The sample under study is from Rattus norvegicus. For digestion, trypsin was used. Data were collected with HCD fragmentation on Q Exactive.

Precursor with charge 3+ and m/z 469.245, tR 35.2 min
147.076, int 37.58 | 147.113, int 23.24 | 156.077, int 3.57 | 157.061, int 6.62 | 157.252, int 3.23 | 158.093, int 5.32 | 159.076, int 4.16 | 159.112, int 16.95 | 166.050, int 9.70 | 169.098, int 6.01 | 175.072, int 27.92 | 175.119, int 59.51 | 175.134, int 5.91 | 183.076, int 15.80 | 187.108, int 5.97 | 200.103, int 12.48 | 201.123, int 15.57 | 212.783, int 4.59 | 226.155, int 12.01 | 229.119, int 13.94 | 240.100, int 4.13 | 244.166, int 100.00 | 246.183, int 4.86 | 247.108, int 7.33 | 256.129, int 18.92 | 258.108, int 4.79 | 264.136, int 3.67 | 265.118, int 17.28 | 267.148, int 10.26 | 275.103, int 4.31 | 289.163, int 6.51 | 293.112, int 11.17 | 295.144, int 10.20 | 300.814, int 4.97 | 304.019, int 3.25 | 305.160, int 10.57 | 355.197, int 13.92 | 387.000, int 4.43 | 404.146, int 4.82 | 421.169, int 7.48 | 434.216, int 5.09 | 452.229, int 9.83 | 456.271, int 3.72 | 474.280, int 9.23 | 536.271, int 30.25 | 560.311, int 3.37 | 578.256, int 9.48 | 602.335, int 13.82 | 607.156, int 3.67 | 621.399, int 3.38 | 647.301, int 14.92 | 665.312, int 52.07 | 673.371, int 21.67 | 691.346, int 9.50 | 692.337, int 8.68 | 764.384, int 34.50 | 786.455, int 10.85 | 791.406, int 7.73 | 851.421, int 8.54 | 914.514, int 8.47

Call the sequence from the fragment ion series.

With a charge of 3+, the precursor at m/z 469.245 amounts to 1404.713 Da as a neutral molecule.

y-ion series, C-terminus onward, starting at 19.018 (water plus a proton):
y1 175.119: +156.101 = R
y2 289.163: +114.044 = N
y3 474.280: +185.117 = K(+57.02)
y4 602.335: +128.055 = Q
y5 673.371: +71.036 = A
y6 786.455: +113.084 = L/I
y7 914.514: +128.059 = Q
Going from the last y ion to the whole peptide (MH+): 491.21 = a gap, not read here

Putting the steps together: [gap 491.21]QLAQK[+57.0215]NR. This is not a full sequence. Leu and Ile weigh the same, so both are written L.

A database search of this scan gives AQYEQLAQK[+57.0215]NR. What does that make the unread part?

Gap 491.21 -> AQYE (491.202)
The whole peptide comes to 1404.711 Da, against 1404.713 measured.

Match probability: 90%
Fragment matches: y1-NH3 158.093, y1 175.119, b2-NH3 183.076, b2 200.103, y2 289.163, internal QYE 421.169, y3 474.280, y4 602.335, y5 673.371, y6 786.455, y7 914.514